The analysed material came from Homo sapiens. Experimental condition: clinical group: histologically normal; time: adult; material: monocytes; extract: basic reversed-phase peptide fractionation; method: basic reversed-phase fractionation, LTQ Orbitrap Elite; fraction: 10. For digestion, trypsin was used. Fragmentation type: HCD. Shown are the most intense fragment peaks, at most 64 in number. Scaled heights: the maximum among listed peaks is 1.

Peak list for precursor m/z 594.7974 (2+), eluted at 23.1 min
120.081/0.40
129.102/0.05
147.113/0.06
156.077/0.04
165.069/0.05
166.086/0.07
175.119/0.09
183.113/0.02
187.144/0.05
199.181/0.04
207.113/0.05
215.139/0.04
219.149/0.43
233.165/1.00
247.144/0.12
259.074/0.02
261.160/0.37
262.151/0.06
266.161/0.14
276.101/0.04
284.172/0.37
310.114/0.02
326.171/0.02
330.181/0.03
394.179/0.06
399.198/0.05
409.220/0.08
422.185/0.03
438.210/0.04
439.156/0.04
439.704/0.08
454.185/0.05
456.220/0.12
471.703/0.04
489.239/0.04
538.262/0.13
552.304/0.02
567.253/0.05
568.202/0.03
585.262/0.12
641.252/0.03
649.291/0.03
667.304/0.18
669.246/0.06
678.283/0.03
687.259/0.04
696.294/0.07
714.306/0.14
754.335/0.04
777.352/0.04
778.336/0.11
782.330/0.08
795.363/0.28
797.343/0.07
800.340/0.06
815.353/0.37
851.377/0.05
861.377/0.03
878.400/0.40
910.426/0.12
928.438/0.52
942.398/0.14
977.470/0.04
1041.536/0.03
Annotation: [(120.08, "imm(F)"), (129.10, "y1-H2O"), (147.11, "y1"), (187.14, "internal LT-CO"), (215.14, "internal LT"), (233.17, "a2"), (261.16, "b2"), (266.16, "y2-H2O"), (284.17, "y2"), (310.11, "internal GDH"), (399.20, "y3"), (438.21, "y4-H2O"), (439.16, "internal EGDH"), (456.22, "y4"), (567.25, "y5-H2O"), (585.26, "y5"), (696.29, "y6-H2O"), (714.31, "y6"), (797.34, "y7-H2O"), (815.35, "y7"), (910.43, "y8-H2O"), (928.44, "y8")]
Possible sequences: {"FILTEEGDHK": "99%"}
Modified residues: none
Molecular formula: C53H81N13O18
Mass error: -1.7 ppm
Protein: Leukocyte immunoglobulin-like receptor subfamily A member 5 (LILRA5, A6NI73)
Species: Homo sapiens
Neutral mass: 1187.580 Da